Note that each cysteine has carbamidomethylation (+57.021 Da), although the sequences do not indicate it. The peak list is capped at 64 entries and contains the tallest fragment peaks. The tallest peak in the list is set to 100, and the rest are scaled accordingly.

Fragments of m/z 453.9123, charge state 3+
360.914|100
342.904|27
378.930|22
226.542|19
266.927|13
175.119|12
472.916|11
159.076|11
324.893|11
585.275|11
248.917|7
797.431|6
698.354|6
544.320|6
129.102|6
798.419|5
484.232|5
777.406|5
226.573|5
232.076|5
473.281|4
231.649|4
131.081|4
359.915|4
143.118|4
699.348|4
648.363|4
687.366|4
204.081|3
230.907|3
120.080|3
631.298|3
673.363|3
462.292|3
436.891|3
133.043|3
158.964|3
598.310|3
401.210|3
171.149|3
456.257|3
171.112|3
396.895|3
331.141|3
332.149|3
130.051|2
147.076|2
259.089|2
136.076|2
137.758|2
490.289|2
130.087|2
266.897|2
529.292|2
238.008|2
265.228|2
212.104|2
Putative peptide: KLGTESAEANLAR, 0.90
Modifications: none | Monoisotopic mass: 1358.7154 Da | Observed mass: 1358.715 Da | Order not shown by the fragments: K1-E5, S6-A7, N10-A12
Ions assigned: 175.119 y1; 473.281 y4; 544.320 y5; 673.363 y6; 529.292 b5; 687.366 b7; 456.257 y4-17

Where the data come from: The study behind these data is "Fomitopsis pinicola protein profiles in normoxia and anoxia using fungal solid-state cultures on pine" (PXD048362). Organism(s): Fomitopsis pinicola. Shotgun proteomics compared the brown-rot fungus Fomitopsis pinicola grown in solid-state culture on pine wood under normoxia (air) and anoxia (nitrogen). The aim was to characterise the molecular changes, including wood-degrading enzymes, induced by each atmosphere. enzyme=trypsin. For these measurements the instrument was Orbitrap Exploris 480.